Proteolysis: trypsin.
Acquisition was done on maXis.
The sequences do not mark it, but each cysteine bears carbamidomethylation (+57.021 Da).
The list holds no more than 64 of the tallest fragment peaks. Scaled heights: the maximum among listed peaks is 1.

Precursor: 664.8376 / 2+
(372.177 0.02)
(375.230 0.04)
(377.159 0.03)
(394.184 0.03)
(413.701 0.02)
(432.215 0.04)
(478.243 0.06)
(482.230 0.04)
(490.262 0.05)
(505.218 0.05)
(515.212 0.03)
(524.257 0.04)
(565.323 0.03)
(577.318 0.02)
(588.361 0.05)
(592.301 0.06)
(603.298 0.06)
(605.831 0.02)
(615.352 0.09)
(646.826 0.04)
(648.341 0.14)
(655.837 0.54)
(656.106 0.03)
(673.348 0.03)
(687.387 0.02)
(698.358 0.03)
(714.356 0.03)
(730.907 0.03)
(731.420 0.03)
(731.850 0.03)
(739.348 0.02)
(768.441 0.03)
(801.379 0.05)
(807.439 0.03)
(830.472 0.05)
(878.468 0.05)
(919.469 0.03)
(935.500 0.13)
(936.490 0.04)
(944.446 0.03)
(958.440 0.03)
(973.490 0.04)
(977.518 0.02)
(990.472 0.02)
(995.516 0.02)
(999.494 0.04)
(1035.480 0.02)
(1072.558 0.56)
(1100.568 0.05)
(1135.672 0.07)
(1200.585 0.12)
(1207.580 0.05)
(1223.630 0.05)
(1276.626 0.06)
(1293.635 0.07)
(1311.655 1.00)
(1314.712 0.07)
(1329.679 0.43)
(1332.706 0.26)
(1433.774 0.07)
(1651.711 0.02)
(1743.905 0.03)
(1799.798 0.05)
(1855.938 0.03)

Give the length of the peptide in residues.
Number of residues: 12.

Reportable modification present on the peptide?
The answer is no.

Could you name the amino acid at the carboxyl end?
R, that is, arginine.

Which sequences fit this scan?
  QQHGAGLFDVTR [0.99]

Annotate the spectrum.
{"y10+": 1072.558, "precursor-H2O++": 655.837, "y9+": 935.500, "y11-NH3++": 592.301, "y4+": 490.262, "y8+": 878.468, "b5-NH3+": 505.218, "y3+": 375.230, "y7+": 807.439, "b3+": 394.184, "b3-NH3+": 377.159}

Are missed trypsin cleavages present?
No missed sites.

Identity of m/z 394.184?
m/z 394.184 corresponds to b3+, i.e. the first 3 residues (QQH), charge 1+.

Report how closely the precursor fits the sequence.
Against the calculated m/z of 664.8389, the error is -2.0 ppm.

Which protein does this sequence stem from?
Tripeptidyl-peptidase 1 (TPP1, O14773), residues 509 to 520.